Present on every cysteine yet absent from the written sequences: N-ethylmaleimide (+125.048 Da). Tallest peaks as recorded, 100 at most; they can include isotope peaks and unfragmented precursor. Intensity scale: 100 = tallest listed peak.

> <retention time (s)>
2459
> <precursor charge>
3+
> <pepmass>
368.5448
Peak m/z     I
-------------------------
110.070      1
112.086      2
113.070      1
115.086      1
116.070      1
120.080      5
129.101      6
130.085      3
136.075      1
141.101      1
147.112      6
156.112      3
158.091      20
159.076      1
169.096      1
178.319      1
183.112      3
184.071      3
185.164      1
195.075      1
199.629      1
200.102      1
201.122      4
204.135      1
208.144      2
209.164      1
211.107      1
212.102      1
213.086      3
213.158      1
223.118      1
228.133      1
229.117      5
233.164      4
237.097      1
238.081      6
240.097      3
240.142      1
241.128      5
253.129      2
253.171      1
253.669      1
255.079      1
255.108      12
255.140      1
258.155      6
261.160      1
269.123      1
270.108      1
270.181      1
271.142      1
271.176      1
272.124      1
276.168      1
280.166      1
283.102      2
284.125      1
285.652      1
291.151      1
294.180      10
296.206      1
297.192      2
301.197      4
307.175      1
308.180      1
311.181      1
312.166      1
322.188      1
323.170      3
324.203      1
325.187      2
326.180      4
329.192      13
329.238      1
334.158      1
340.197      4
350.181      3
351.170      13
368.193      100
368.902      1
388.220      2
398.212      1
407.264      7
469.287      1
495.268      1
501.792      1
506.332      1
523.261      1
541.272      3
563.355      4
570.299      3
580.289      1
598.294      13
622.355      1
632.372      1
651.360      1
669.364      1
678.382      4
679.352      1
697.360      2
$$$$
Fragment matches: 112.086 immonium R-NH3; 120.080 immonium F; 129.101 y1-H2O; 130.085 y1-NH3; 147.112 y1; 204.135 y3^2; 240.142 b2-H2O; 241.128 b2-NH3; 253.669 y4^2; 258.155 b2; 270.108 int(PN[+0.9840]G); 270.181 int(GVL); 271.142 b5^2; 272.124 int(N[+0.9840]GV); 276.168 y2-H2O; 284.125 int(APN[+0.9840]); 294.180 y2; 301.197 a3; 311.181 b3-H2O; 312.166 b3-NH3; 329.192 b3; 388.220 y7^2; 407.264 y3; 501.792 y9^2; 506.332 y4; 523.261 b5-H2O; 541.272 b5; 563.355 y5; 570.299 a6; 598.294 b6; 669.364 a7; 678.382 y6; 679.352 b7-H2O; 697.360 b7
Best hit: TRAPN[+0.9840]GVLFK
Confidence in the match: almost certain, 99%
Runners-up: none
PTMs: deamidation on N5 | Calculated monoisotopic mass: 1102.6135 Da | Precursor error: -0.8 ppm | Cleavages seen: 9 of 9 | Neutral mass: 1102.613 Da | Residues the ladder does not order: none

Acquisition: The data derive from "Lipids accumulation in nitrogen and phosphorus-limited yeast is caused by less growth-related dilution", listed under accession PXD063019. Organisms in this study: Yarrowia lipolytica and Rhodotorula toruloides. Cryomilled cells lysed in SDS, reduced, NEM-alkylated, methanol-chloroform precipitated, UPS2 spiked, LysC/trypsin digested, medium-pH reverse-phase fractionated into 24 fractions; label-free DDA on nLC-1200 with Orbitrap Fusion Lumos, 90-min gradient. Experimental condition: strain: IFO0880; material: cells; method: label-free data-dependent acquisition, Orbitrap Fusion Lumos. The protease used was trypsin. Fragmentation type: HCD.